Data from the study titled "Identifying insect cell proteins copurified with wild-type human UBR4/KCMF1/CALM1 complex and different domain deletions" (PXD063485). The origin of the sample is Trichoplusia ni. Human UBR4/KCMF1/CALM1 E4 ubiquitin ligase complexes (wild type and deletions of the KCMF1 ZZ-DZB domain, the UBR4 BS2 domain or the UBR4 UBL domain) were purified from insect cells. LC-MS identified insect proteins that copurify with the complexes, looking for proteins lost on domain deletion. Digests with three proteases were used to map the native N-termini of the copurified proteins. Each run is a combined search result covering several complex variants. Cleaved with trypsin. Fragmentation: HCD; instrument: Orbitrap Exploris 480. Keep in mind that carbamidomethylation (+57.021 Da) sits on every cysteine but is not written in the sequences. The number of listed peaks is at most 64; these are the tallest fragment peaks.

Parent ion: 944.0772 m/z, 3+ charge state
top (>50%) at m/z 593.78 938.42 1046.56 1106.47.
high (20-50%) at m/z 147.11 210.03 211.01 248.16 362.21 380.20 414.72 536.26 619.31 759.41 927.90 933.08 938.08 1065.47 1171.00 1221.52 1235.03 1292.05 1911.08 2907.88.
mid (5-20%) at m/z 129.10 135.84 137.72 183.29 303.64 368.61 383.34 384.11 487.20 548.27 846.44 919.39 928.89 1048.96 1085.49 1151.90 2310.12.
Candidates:
* VSENRDRVDDYCGSNSLEDAGENTK - strong
Mods: only the fixed ones | Calculated monoisotopic mass: 2829.2108 Da | Mass error: -0.3 ppm | Intensity explained: 48% | Backbone bonds with an ion: 10 of 24 | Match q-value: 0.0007 | Source protein: Uncharacterized protein LOC113496134 (LOC113496134, A0A7E5VRY9) | Location: 14-38 | Organism: Trichoplusia ni | Precursor neutral mass: 2829.210 Da | Order not shown by the fragments: V1-D6, R7-D9, Y11-S16, L17-E18, G21-E22
Fragment ions: 129.10 (y1-H2O), 147.11 (y1), 248.16 (y2), 362.21 (y3), 536.26 (b9(2+)), 548.27 (y5), 593.78 (b10(2+)), 619.31 (y6), 919.39 (b16-NH3(2+)), 927.90 (b16(2+)), 928.89 (y17-H2O(2+)), 938.08 (prec-H2O(3+)), 938.42 (prec-NH3(3+)), 1048.96 (b18(2+)), 1065.47 (y19(2+)), 1106.47 (b19(2+)), 1235.03 (b22(2+)), 1292.05 (b23(2+))